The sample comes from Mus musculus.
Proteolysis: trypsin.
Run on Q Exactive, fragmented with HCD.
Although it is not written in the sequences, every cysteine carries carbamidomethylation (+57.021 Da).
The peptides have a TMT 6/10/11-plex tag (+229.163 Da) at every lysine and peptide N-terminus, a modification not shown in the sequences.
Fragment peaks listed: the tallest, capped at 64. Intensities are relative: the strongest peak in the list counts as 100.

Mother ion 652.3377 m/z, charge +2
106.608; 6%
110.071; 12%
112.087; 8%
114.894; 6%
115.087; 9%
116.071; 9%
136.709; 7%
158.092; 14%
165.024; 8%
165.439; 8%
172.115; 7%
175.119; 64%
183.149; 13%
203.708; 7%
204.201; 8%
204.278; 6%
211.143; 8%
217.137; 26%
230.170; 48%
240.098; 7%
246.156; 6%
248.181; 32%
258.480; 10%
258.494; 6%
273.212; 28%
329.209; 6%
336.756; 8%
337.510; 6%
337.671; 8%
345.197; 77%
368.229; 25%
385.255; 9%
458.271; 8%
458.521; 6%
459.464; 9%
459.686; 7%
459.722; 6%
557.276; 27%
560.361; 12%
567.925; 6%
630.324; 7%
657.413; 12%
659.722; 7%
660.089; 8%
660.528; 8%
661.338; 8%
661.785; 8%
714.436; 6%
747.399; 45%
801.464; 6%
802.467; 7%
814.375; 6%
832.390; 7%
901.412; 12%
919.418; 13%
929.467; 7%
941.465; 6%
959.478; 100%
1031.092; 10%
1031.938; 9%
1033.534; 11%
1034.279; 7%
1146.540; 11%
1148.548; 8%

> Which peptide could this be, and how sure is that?
DPDSTSSPIR
Confidence in the match: confident

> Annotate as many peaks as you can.
112.087 is imm. R-17; 158.092 is y1-17; 175.119 is y1; 183.149 is PI-28 internal; 211.143 is PI internal; 230.170 is tag ion; 345.197 is b1; 368.229 is y3-17; 385.255 is y3; 557.276 is b3; 747.399 is y7; 814.375 is b6-18; 832.390 is b6; 901.412 is b7-18; 919.418 is b7; 941.465 is y9-18; 959.478 is y9

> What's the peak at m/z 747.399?
Peak m/z 747.399 -> y7: the last 7 residues (STSSPIR), charge 1+.

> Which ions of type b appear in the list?
b1, b3, b6 and b7.